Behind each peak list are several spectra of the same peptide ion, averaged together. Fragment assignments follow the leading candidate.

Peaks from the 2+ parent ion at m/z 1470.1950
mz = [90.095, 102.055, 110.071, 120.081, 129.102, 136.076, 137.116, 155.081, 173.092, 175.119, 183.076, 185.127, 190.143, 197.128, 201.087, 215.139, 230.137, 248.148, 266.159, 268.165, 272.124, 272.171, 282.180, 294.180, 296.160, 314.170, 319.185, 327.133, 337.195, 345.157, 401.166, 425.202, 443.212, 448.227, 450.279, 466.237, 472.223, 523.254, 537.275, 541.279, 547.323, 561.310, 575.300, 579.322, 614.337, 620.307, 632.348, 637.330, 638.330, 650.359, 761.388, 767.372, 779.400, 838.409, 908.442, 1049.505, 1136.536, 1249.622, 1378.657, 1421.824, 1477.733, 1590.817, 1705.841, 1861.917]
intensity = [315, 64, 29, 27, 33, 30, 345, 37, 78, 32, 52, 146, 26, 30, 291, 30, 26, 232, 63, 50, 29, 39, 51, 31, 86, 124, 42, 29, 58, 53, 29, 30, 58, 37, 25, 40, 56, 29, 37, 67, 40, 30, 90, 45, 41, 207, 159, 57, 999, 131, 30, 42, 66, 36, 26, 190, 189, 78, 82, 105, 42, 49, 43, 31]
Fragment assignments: 201.087 is b2, 314.170 is b3, 443.212 is b4, 183.076 is b2-H2O, 296.160 is b3-H2O, 425.202 is b4-H2O, 102.055 is a1, 173.092 is a2
Best match: EALEK[Carboxymethyl]AEEAGVDLVEISPNAEPPVC[Carboxymethyl]R[Carboxymethyl]
Posterior probability: 60%
Also possible: none of these, probability 40%

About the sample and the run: Organism: Escherichia coli. The data were collected using HCD fragmentation.